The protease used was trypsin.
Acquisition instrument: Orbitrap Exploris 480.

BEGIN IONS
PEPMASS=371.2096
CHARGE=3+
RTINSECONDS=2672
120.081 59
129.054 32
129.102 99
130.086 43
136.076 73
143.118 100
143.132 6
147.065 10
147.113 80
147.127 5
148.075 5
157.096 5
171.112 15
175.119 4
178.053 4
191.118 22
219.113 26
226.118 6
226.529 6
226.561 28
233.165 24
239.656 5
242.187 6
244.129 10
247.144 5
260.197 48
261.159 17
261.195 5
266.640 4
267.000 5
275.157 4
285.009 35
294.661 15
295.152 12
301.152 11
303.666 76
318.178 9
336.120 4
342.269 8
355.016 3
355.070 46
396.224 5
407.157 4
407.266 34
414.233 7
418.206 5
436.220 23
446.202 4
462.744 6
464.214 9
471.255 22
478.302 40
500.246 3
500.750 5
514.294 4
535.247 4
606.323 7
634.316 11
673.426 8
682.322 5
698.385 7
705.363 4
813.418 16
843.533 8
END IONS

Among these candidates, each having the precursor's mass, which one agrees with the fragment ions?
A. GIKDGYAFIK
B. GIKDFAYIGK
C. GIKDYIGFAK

A. How many b and y ions match? 12 for A, 6 for B and 6 for C.

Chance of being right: 99%
Fragment ions: 147.113 -> y1, 260.197 -> y2, 407.266 -> y3, 478.302 -> y4, 239.656 -> y4^2+, 698.385 -> y6, 813.418 -> y7, 171.112 -> b2, 414.233 -> b4, 471.255 -> b5, 634.316 -> b6, 705.363 -> b7, 129.102 -> y1-18, 130.086 -> y1-17, 242.187 -> y2-18, 462.744 -> y8-17^2+, 396.224 -> b4-18, 418.206 -> b8-17^2+, 143.118 -> a2, 606.323 -> a6, 191.118 -> AF-28 internal, 219.113 -> AF internal, 233.165 -> FI-28 internal, 244.129 -> KD internal, 261.159 -> FI internal, 301.152 -> KDG internal, 336.120 -> DGY internal, 407.157 -> DGYA internal, 464.214 -> KDGY internal, 120.081 -> immonium F, 136.076 -> immonium Y